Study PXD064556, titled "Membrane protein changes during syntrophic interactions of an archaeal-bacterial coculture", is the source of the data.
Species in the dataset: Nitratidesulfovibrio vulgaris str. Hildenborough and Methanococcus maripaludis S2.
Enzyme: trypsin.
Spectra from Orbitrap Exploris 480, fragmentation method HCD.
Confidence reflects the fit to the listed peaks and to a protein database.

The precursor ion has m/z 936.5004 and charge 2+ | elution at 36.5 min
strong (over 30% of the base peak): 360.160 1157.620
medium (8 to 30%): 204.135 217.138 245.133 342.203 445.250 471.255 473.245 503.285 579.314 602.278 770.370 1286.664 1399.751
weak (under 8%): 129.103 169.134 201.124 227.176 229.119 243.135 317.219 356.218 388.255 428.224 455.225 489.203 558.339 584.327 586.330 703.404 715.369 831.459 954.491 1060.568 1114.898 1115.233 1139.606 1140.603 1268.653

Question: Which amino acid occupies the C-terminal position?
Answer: K, that is, lysine.

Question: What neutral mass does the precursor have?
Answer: (m/z − 1.00728) × 2 = 1870.986 Da.

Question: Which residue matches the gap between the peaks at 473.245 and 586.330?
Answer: The two peaks differ by 113.085; this matches leucine or isoleucine (L/I), residue mass 113.084.

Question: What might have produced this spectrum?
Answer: LMDILEPTQQTVDALGK
Certainty: 99%

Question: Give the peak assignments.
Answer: 129.103 is y1-H2O | 201.124 is int. TV | 204.135 is y2 | 217.138 is a2 | 227.176 is int. IL | 229.119 is int. DI | 243.135 is int. LE | 245.133 is b2 | 317.219 is y3 | 342.203 is int. DIL | 356.218 is int. ILE | 360.160 is b3 | 388.255 is y4 | 445.250 is a4 | 455.225 is int. PTQQ | 471.255 is y9-H2O(2+) | 473.245 is b4 | 503.285 is y5 | 579.314 is y11(2+) | 586.330 is b5 | 703.404 is y7 | 715.369 is b6 | 831.459 is y8 | 1060.568 is y10 | 1139.606 is y11-H2O | 1140.603 is y11-NH3 | 1157.620 is y11 | 1268.653 is y12-H2O | 1286.664 is y12 | 1399.751 is y13

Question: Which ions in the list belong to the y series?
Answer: y2, y3, y4, y5, y7, y8, y10, y11, y12 and y13.

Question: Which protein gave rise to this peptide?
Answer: Small ribosomal subunit protein uS10 (rpsJ, Q72CI1, Nitratidesulfovibrio vulgaris), residues 76 to 92.

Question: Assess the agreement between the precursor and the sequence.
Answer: Referenced to the computed m/z of 936.4928, the error is +8.1 ppm.

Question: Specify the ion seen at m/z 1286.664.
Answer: The annotation at m/z 1286.664 is y12, which stands for the last 12 residues (EPTQQTVDALGK), charge 1+.